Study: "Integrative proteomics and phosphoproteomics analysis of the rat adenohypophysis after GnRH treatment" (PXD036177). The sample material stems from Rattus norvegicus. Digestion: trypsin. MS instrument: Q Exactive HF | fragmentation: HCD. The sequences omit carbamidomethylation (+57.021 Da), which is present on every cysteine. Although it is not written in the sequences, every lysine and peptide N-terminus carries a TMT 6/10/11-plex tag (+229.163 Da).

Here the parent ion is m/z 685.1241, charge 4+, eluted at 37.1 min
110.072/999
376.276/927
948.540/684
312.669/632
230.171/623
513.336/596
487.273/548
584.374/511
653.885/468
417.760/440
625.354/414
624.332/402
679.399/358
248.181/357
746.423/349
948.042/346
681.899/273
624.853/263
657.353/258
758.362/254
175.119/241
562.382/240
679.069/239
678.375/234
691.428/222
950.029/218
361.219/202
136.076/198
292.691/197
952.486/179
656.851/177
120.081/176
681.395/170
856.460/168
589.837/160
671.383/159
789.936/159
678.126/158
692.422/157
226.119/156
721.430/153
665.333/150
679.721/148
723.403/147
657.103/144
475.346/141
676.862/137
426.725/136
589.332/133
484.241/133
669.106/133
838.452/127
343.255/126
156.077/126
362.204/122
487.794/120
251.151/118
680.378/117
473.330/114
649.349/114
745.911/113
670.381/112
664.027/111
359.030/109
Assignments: {"imm(H)": 110.072, "y1": 376.276, "b4 2+": 312.669, "tag ion": 230.171, "y2": 513.336, "b3": 487.273, "y3": 584.374, "y5 2+": 417.760, "b4": 624.332, "y4 2+": 361.219, "y3 2+": 292.691, "b17 2+": 952.486, "int. PGA": 226.119, "y4": 721.430, "b5": 723.403, "b6 2+": 426.725, "b7 2+": 484.241, "b5 2+": 362.204}
Peptide matches:
1. AADHVEDLPGALST[Dehydrated]LSDLHAHK - 15%
2. AADHVEDLPGALSTLS[Dehydrated]DLHAHK - 10%
3. AADHVEDLPGALS[Dehydrated]TLSDLHAHK - 5%
4. AADHVEDLPGALSTLSD[Dehydrated]LHAHK - 5%
5. something else - 65%
The peaks do not settle the modification site.